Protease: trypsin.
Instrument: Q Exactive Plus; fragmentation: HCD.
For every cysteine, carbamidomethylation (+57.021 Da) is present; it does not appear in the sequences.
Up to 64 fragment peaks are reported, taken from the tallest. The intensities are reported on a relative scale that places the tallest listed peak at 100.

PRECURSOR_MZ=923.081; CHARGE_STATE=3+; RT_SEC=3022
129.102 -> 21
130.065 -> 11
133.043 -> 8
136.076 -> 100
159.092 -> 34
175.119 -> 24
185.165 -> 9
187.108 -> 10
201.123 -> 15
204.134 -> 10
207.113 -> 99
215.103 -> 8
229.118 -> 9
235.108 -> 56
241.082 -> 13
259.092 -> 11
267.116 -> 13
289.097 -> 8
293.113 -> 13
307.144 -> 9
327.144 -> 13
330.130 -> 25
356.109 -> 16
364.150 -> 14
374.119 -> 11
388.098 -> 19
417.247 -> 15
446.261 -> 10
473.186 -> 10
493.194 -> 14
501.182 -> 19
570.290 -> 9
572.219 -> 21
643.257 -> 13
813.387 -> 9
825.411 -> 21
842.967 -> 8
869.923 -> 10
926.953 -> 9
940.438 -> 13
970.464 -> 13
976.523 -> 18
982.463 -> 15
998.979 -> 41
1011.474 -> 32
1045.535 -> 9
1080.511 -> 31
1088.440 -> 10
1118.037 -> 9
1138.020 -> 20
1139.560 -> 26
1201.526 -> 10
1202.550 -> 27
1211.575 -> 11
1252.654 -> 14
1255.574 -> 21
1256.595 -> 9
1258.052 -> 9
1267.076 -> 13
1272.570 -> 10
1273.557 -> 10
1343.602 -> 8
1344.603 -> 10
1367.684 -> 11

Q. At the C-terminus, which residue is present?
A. R, that is, arginine.

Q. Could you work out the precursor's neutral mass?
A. With 1.00728 as the proton mass, (m/z − 1.00728) × 3 = 2766.221 Da.

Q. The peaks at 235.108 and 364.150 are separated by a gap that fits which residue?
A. The observed gap, 129.042, agrees with the residue mass of glutamate (E), 129.043.

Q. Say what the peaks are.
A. 175.119 y1, 417.247 y3, 825.411 y7, 940.438 y8, 1011.474 y9, 1139.560 y10, 570.290 y10²⁺, 1252.654 y11, 1367.684 y12, 813.387 y14²⁺, 869.923 y15²⁺, 926.953 y16²⁺, 970.464 y17²⁺, 998.979 y18²⁺, 1080.511 y19²⁺, 1138.020 y20²⁺, 1202.550 y21²⁺, 1267.076 y22²⁺, 235.108 b2, 364.150 b3, 493.194 b4, 1258.052 y22-H2O²⁺, 207.113 a2, 201.123 internal-DI-CO, 229.118 internal-DI, 241.082 internal-EE-H2O, 259.092 internal-EE, 293.113 internal-YE, 356.109 internal-EED-H2O, 374.119 internal-EED, 136.076 immonium Y

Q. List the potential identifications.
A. AYEEDYGSNLEEDIKADTSGYLER (confidence 99%)

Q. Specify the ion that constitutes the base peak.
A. m/z: 136.076 | Ion: immonium Y | Description: the immonium ion of tyrosine

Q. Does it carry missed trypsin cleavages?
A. The number of missed sites is 1: after K15.

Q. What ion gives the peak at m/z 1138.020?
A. The ion observed at m/z 1138.020 is y20²⁺. It represents the last 20 residues (DYGSNLEEDIKADTSGYLER), charge 2+.

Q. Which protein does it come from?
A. Annexin A8 (ANXA8, Q95L54), residues 134 to 157; the same sequence is also encoded elsewhere (other genes: 1).